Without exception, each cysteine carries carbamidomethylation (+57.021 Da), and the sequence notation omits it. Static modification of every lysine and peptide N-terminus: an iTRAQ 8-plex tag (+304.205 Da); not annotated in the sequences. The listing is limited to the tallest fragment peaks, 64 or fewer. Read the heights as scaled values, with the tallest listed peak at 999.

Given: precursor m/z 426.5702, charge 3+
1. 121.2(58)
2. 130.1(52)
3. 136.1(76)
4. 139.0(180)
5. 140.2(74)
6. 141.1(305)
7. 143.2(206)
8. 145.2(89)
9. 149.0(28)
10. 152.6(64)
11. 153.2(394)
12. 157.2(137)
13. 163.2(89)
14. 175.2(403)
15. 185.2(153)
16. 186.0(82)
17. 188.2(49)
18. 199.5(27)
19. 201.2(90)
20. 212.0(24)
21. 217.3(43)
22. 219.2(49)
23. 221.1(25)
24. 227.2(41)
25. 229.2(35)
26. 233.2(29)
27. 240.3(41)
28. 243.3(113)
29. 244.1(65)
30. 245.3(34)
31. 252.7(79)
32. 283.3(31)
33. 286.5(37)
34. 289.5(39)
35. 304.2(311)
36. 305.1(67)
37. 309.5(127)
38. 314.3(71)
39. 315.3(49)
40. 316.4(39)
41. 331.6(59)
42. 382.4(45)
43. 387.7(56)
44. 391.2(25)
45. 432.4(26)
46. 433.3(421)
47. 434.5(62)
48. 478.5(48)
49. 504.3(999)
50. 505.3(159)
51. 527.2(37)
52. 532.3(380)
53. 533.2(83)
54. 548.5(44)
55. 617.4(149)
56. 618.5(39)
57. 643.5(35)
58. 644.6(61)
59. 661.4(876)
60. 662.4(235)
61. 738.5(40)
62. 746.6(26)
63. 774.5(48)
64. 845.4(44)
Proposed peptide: QALEDLER
ID confidence: 65%
Next best: QAIEDELR 30%
Precursor neutral mass: 1276.689 Da
Peaks accounted for, assuming the first:
157.2,y1-H2O
175.2,y1
304.2,y2
309.5,b3^2
387.7,y6^2
433.3,b1
434.5,b1 iso1
504.3,b2
505.3,b2 iso1
532.3,y4
533.2,y4 iso1
617.4,b3
618.5,b3 iso1
661.4,y5
662.4,y5 iso1
746.6,b4
774.5,y6

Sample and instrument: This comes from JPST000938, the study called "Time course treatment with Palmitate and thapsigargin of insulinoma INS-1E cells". Sampled organism(s): Rattus rattus. The sample: material: INS-1E insulinoma cells; strain: INS-1E. Digestion protease: trypsin. Fragmentation by CID; spectra measured on LTQ Orbitrap Velos. Expect fragment mass errors of up to 0.5 m/z.